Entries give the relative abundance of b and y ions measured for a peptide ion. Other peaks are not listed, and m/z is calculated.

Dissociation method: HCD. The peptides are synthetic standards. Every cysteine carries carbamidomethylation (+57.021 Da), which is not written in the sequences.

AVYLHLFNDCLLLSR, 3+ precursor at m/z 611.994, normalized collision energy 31
171.113 24 b2
175.119 12 y1
244.663 1 y4^2
262.151 21 y2
334.176 5 b3
375.235 60 y3
381.221 2 y6^2
488.319 100 y4
537.274 4 b9^2
584.319 9 b5
601.403 47 y5
694.361 25 y11^2
697.403 13 b6
750.903 5 y12^2
761.434 20 y6
832.435 18 y13^2
844.472 10 b7
876.461 12 y7
958.515 5 b8
990.504 13 y8
1073.542 13 b9
1137.572 21 y9
1233.572 10 b10
1250.656 12 y10
1346.656 3 b11
1387.715 2 y11

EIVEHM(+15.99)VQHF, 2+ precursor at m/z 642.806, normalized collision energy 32
166.086 39 y1
243.134 62 b2
303.145 100 y2
342.202 11 b3
407.687 22 y6^2
431.204 30 y3
472.208 14 y7^2
521.742 39 y8^2
560.266 22 b9^2
578.284 14 y9^2
677.308 26 y5
755.339 17 b6
814.366 44 y6
943.409 25 y7
982.466 19 b8
1042.477 17 y8

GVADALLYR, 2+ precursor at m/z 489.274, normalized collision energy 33
157.097 37 b2
175.119 10 y1
228.134 7 b3
338.182 11 y2
343.161 2 b4
414.198 2 b5
451.266 25 y3
564.350 23 y4
635.388 50 y5
750.414 46 y6
803.430 4 b8
821.452 100 y7

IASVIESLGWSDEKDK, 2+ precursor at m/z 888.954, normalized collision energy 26
147.113 3 y1
185.128 17 b2
262.140 5 y2
272.160 23 b3
371.229 41 b4
390.235 13 y3
484.313 13 b5
519.277 18 y4
613.356 5 b6
634.304 5 y5
700.388 6 b7
703.844 14 y12^2
721.336 32 y6
753.378 20 y13^2
796.894 57 y14^2
832.412 21 y15^2
907.416 31 y7
964.437 100 y8
1077.521 28 y9
1164.553 59 y10
1293.596 64 y11
1406.680 36 y12

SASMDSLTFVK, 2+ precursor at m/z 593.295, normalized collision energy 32
147.113 31 y1
159.076 74 b2
246.108 35 b3
246.181 17 y2
393.250 27 y3
494.297 30 y4
607.381 12 y5
694.413 39 y6
809.440 100 y7
940.481 33 y8
1027.513 78 y9
1098.550 2 y10